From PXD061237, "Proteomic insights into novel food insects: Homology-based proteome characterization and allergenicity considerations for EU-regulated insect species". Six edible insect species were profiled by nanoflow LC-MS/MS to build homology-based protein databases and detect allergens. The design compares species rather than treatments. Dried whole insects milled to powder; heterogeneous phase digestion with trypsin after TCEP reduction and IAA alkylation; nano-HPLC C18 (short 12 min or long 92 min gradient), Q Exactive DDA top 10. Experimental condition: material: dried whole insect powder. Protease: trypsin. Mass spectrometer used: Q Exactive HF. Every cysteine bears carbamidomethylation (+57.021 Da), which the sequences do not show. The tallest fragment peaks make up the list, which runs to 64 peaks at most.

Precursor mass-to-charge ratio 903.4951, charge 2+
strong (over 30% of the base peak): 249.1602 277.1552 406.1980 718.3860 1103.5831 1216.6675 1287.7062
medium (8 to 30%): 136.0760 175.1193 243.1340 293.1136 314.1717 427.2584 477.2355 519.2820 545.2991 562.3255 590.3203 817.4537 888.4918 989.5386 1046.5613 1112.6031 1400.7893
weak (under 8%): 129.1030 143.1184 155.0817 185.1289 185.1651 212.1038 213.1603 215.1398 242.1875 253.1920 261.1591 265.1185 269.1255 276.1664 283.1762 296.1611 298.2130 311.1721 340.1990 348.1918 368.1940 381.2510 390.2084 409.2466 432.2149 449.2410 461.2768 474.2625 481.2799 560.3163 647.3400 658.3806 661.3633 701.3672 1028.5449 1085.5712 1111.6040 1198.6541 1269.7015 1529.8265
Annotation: nothing assigned
Candidate: not identified